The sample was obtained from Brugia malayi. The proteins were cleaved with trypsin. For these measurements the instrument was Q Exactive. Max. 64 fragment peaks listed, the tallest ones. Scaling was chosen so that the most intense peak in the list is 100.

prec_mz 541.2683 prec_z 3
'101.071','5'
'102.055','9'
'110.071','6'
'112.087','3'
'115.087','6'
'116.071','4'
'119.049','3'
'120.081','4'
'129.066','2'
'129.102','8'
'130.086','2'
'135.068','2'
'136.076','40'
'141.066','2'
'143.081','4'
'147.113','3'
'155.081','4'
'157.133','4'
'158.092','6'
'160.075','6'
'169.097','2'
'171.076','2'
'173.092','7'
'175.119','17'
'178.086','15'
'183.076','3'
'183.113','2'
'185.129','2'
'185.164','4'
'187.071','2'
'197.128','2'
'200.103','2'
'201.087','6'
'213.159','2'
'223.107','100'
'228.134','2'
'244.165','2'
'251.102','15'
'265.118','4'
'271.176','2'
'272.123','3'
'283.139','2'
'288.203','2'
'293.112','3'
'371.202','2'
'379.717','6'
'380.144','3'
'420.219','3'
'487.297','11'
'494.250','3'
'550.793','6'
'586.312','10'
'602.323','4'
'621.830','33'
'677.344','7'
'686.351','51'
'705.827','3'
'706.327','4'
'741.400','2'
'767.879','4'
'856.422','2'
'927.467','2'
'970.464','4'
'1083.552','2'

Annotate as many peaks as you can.
- y1, 175.12
- y2, 288.20
- y4, 487.30
- y5, 602.32
- y6^2, 379.72
- y8^2, 494.25
- y9^2, 550.79
- y10^2, 586.31
- y11^2, 621.83
- y12^2, 686.35
- y13^2, 767.88
- b2, 251.10
- b3, 380.14
- y1-17, 158.09
- y2-17, 271.18
- y6-17, 741.40
- y6-17^2, 371.20
- y7-17, 856.42
- y8-17, 970.46
- y9-17, 1083.55
- y12-18^2, 677.34
- a2, 223.11
- int AA-28, 115.09
- int AA, 143.08
- int AL-28, 157.13
- int EA-28, 173.09
- int EA-18, 183.08
- int AL, 185.13
- int DA, 187.07
- int AQ, 200.10
- int EA, 201.09
- int LN, 228.13
- int YE-28, 265.12
- int EAA, 272.12
- int YE, 293.11
- imm. Q, 101.07
- imm. E, 102.06
- imm. R-17, 112.09
- imm. Y, 136.08

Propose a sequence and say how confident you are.
SYEAALNDRDAQIR (0.99)

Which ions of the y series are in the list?
y1, y2, y4, y5, y6, y8, y9, y10, y11, y12 and y13.

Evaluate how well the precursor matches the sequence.
A theoretical m/z of 541.2691 puts the error at -1.6 ppm.

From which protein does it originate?
Uncharacterized protein (Bm12386, A0A4E9F1V6), residues 1092 to 1105; the same sequence is also encoded elsewhere (other genes: 5).

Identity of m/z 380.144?
m/z: 380.144 | Ion: b3 | Description: the first 3 residues (SYE), charge 1+